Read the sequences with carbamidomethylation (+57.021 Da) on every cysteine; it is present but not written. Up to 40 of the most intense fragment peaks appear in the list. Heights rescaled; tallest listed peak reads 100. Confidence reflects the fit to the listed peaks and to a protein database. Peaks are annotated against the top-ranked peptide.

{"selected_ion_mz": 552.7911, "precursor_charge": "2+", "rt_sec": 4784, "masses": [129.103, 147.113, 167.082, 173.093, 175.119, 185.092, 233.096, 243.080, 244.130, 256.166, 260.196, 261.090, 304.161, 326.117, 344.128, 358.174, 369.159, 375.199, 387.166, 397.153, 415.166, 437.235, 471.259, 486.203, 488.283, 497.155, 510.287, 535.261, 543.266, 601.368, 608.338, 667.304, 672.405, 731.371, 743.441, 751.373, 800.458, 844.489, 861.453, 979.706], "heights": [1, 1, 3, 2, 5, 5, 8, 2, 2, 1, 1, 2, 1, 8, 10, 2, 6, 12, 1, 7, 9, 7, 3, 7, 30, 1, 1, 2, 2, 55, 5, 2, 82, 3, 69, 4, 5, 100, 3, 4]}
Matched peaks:
175.119,y1
304.161,y2
375.199,y3
488.283,y4
601.368,y5
672.405,y6
743.441,y7
844.489,y8
261.090,b2
358.174,y3-NH3
471.259,y4-NH3
243.080,b2-H2O
344.128,b3-H2O
415.166,b4-H2O
486.203,b5-H2O
233.096,a2
173.093,TA internal
244.130,TAA internal
256.166,AAL internal
Leading candidate: EMTAALLAER
Estimated confidence: secure
Modified residues: none
Share of listed intensity explained: 84%
Bonds covered: 8 of 9
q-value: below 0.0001
Precursor neutral mass: 1103.568 Da

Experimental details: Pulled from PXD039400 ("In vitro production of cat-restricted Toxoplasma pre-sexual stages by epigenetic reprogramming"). Organisms in this study: Homo sapiens and Toxoplasma gondii RH. Experimental condition: strain: RH AP2XII-1 mAID / AP2XI-2 mAID; material: infected human foreskin fibroblast cells; genotype: AP2XII-1 and AP2XI-2 conditional double knockdown (auxin-inducible degron); treatment: indole-3-acetic acid (AP2 depletion); time: 48 h; medium: DMEM with 10% fetal bovine serum. The proteins underwent trypsin digestion. MS instrument: Q Exactive HF.